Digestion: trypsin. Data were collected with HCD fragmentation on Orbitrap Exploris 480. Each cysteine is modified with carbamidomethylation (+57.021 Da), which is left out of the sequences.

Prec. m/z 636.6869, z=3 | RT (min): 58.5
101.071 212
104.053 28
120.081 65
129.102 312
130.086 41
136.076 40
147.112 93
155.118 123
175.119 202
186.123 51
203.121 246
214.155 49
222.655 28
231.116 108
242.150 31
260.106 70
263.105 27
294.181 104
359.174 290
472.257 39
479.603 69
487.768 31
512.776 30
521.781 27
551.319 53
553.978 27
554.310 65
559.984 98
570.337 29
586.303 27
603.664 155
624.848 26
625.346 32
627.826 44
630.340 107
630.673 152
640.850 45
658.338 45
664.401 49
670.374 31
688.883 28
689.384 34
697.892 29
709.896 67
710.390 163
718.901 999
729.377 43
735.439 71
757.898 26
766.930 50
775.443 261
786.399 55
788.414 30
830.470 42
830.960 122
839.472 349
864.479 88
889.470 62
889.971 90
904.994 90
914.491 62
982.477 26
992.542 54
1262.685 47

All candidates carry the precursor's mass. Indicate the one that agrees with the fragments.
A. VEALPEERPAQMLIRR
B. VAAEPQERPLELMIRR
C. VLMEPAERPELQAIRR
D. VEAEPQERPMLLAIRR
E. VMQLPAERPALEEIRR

E
Ion matches (b and y): 3 for A, 4 for B, 3 for C, 3 for D and 11 for E.

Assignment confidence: secure, 99%
Peak annotations: 101.071 imm(Q), 104.053 imm(M), 175.119 y1, 203.121 a2, 214.155 internal-QL-CO, 222.655 y3++, 231.116 b2, 242.150 internal-QL, 260.106 internal-MQ, 359.174 b3, 472.257 b4, 559.984 y14+++, 570.337 y9++, 603.664 y15+++, 670.374 y11++, 709.896 y12-H2O++, 710.390 y12-NH3++, 718.901 y12++, 766.930 y13-NH3++, 775.443 y13++, 830.470 y14-H2O++, 830.960 y14-NH3++, 839.472 y14++, 904.994 y15++
Likely co-fragmented peptide: KGETLEAGKQEALSAVFK (3+), giving 147.112 y1, 186.123 b2, 294.181 y2, 551.319 y5, 658.338 b6, 664.401 y6, 729.377 b7, 735.439 y7, 786.399 b8, 864.479 y8, 914.491 b9, 992.542 y9